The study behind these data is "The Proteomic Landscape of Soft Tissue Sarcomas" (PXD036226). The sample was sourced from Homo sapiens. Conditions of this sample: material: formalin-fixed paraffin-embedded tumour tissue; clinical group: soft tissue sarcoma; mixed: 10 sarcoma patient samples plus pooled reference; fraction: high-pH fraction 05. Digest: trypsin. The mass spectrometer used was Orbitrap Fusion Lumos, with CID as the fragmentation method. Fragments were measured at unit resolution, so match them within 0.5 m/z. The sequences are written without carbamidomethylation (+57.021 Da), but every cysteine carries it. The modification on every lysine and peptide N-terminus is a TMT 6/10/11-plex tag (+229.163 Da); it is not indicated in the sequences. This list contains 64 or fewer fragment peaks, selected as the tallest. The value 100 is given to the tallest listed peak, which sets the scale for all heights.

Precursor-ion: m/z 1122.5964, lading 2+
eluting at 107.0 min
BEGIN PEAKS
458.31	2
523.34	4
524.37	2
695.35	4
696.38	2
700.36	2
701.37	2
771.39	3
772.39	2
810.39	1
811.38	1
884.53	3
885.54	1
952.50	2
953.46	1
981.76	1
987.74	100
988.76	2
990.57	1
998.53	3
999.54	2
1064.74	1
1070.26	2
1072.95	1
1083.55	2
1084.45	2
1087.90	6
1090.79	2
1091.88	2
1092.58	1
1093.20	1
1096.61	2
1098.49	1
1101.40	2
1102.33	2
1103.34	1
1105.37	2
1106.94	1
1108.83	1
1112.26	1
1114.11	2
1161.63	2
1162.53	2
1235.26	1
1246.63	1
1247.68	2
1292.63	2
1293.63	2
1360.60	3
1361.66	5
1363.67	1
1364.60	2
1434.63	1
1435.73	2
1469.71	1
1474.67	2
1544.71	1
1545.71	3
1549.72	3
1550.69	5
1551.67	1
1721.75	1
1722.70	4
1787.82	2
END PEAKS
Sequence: LN[+0.9840]LEAINYMAADGDFK
Estimated probability: 0.95
Also possible: nothing close
Modifications: deamidation on N2
Formula: C95[13C]8H160N20[15N]2O31S
Calculated monoisotopic mass: 2243.1550 Da
Mass error: +10.4 ppm
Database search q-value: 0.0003
Organism: Homo sapiens
Assigned peaks:
  523.34 y2 +FK
  695.35 y4 +GD
  810.39 y5 +D
  952.50 y7 +AA
  1083.55 y8 +M
  1360.60 y10 +NY
  700.36 b4
  771.39 b5 +A
  884.53 b6 +I
  998.53 b7 +N
  1161.63 b8 +Y
  1292.63 b9 +M
  1363.67 b10 +A
  1549.72 b12 +AD
  1721.75 b14 +GD
  524.37 y2 13C
  772.39 b5 13C
  885.54 b6 13C
  953.46 y7 13C
  999.54 b7 13C